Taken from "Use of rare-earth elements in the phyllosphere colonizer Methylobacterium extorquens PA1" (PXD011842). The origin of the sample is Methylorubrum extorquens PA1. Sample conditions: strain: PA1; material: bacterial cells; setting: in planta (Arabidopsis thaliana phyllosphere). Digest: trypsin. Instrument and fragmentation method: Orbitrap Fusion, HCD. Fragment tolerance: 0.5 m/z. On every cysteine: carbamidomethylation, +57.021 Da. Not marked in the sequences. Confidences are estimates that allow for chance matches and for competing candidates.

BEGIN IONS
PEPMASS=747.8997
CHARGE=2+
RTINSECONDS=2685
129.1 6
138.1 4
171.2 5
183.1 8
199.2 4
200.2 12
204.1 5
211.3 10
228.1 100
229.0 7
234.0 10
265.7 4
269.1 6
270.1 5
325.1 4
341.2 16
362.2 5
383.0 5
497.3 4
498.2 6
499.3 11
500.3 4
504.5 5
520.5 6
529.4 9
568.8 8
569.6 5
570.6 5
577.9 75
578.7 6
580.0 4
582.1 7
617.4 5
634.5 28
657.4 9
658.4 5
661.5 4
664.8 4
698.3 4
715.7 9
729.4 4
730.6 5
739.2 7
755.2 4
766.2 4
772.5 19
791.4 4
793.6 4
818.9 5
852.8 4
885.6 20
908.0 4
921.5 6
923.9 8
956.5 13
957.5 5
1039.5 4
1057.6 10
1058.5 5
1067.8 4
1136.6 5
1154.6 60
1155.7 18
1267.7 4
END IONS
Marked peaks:
m/z 129.1: y1-H2O
m/z 200.2: a2
m/z 211.3: b2-NH3
m/z 228.1: b2
m/z 234.0: y2
m/z 341.2: b3
m/z 362.2: y3
m/z 499.3: y4
m/z 500.3: y4 isotope
m/z 529.4: y10++
m/z 568.8: y11-H2O++
m/z 577.9: y11++
m/z 634.5: y12++
m/z 657.4: y6
m/z 658.4: y6 isotope
m/z 772.5: y7
m/z 885.6: y8
m/z 956.5: y9
m/z 957.5: y9 isotope
m/z 1039.5: y10-H2O
m/z 1057.6: y10
m/z 1058.5: y10 isotope
m/z 1136.6: y11-H2O
m/z 1154.6: y11
m/z 1155.7: y11 isotope
m/z 1267.7: y12
Top candidate: LNLPTALDSAHQSK
Certainty: 99%
Alternative assignments: none close
Formula: C64H107N19O22 | Theoretical neutral mass: 1493.7838 Da | Precursor mass error: +0.7 ppm | Cleavages seen: 10 of 13 | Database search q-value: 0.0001 | Protein: DUF305 domain-containing protein (BK022_13360, A0A1S1P4R1) | Residues: 100-113 | Residues whose order the peaks leave open: L1-N2, S9-A10, S13-K14